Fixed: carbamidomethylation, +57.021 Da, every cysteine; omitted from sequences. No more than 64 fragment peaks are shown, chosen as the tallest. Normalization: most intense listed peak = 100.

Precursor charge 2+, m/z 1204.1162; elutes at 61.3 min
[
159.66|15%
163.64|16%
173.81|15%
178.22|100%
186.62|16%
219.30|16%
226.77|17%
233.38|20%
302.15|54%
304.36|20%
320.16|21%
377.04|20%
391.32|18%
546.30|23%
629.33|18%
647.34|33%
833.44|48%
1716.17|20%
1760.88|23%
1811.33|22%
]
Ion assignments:
b3-H2O: 302.15
b3: 320.16
y6: 546.30
b6-H2O: 629.33
b6: 647.34
y9: 833.44
b16: 1760.88
Matches:
1) ATFIVDPNNEVQFVSVTAGSVGR: 0.60
Precursor neutral mass: 2406.218 Da

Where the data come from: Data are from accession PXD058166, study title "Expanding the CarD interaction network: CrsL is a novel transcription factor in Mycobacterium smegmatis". Sample organism: Mycolicibacterium smegmatis. Recorded for this sample: material: cells; genotype: CarD-FLAG; treatment: anhydrotetracycline induction; dose: 1 ng/mL anhydrotetracycline; time: stationary phase (24 h); medium: Middlebrook 7H9 with 0.2% glycerol and 0.05% Tween 80; extract: anti-FLAG immunoprecipitation eluate. The peptides result from digestion with trypsin. Precursors were fragmented using HCD; instrument: Orbitrap Fusion Lumos.